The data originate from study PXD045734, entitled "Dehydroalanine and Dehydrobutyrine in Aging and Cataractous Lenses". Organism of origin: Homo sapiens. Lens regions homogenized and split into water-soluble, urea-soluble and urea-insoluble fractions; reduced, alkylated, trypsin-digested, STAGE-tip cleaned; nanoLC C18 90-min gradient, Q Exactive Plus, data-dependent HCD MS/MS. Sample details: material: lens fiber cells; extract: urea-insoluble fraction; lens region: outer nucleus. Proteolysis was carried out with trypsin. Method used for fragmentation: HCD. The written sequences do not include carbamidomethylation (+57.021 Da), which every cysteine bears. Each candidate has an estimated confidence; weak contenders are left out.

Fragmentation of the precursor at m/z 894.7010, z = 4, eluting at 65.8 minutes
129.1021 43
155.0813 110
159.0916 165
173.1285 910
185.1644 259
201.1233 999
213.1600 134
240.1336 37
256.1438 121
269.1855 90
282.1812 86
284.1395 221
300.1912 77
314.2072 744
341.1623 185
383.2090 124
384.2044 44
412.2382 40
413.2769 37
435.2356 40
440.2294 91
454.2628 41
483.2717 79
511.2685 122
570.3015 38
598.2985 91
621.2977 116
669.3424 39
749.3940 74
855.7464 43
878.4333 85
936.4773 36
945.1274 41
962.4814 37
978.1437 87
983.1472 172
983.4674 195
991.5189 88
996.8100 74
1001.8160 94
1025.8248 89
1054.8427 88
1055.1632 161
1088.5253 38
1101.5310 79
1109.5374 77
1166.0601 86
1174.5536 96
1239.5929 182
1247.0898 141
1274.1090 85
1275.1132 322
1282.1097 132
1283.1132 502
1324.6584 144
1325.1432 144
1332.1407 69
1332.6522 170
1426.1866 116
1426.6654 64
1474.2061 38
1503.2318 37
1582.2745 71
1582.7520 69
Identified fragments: 155.08 = int(GP), 159.09 = immonium W, 173.13 = a2, 185.16 = int(IV-CO), 201.12 = b2, 213.16 = int(IV), 256.14 = int(PW-CO), 282.18 = int(IVS-H2O), 284.14 = int(PW), 300.19 = int(IVS), 314.21 = b3, 341.16 = int(GPW), 383.21 = int(PWV), 413.28 = b4, 435.24 = y3, 440.23 = int(GPWV), 621.30 = y5, 749.39 = y6, 855.75 = y21+++, 878.43 = y7, 983.15 = y24+++, 991.52 = y8, 1025.82 = y26+++, 1054.84 = y27+++, 1109.54 = y18++, 1274.11 = y21-H2O++, 1283.11 = y21++, 1332.65 = y22++, 1474.21 = y24++
Candidate peptides:
- SIIVSAGPWVAFEQSN[Deamidated]FRGEM[Oxidation]FILEKGEYPR picked at isotope +1 (65%)
- SIIVSAGPWVAFEQ[Deamidated]SNFRGEM[Oxidation]FILEKGEYPR picked at isotope +1 (25%)
From protein: Beta-crystallin B1 (CRYBB1, P53674); Organism: Homo sapiens